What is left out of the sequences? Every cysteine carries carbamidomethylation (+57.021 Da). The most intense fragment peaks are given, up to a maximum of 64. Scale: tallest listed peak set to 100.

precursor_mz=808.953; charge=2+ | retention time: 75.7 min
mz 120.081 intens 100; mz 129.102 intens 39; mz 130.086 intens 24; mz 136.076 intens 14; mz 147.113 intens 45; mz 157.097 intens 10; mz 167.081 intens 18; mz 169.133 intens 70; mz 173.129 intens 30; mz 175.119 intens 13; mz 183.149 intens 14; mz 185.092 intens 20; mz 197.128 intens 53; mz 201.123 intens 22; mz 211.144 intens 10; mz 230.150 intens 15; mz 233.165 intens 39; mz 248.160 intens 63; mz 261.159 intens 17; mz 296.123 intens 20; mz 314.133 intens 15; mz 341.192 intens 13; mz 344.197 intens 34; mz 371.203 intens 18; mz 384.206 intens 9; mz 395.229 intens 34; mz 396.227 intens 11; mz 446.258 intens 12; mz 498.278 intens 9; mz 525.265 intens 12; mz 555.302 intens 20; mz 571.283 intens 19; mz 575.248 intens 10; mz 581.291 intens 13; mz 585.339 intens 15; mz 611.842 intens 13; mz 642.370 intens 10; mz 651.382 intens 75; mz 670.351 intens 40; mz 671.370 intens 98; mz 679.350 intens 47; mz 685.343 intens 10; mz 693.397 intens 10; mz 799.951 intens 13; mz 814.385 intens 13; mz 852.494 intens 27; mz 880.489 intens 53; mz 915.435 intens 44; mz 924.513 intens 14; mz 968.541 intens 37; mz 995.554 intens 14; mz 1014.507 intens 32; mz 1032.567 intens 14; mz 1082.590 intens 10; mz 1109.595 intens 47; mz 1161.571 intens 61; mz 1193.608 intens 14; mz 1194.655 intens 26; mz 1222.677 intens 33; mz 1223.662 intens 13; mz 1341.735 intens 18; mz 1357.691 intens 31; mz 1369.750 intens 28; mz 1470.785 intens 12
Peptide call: TVDLRPLEANLFTK
Match confidence: near certain
Modified residues: none
Molecular formula: C73H121N19O22
Protein: Uncharacterized protein TP-0789 domain-containing protein (MXAN_2427, Q1D9M6)
Residues: 239-252
Protein's organism: Myxococcus xanthus
Neutral mass: 1615.891 Da
Residues whose order the peaks leave open: T1-V2, L4-R5, P6-E8
Annotation: Imm-F at 120.08; y1-H2O at 129.10; y1-NH3 at 130.09; y1 at 147.11; a2 at 173.13; b2 at 201.12; y2-H2O at 230.15; y2 at 248.16; y3 at 395.23; b9^2 at 498.28; int(PLEAN) at 525.27; b10^2 at 555.30; b5 at 585.34; b11^2 at 611.84; y11-H2O^2 at 642.37; y11^2 at 651.38; y6 at 693.40; precursor-H2O^2 at 799.95; b8 at 924.51; b9 at 995.55; y9 at 1032.57; b10 at 1109.60; b11 at 1222.68; b12 at 1369.75; b13 at 1470.79
Further peaks fit a co-eluting peptide: FIPVFVTENMVGHK, 2+, precursor 809.42. Ions: b2 at 261.16; y3 at 341.19; y6 at 685.34; y7 at 814.39; y8 at 915.44; y9 at 1014.51; y10 at 1161.57; y12 at 1357.69

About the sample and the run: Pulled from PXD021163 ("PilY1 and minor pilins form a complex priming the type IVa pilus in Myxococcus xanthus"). The biological material was derived from Myxococcus xanthus DK 1622. Recorded for this sample: strain: DK1622 derivative. Protease used: trypsin. The peptides were measured on Q Exactive.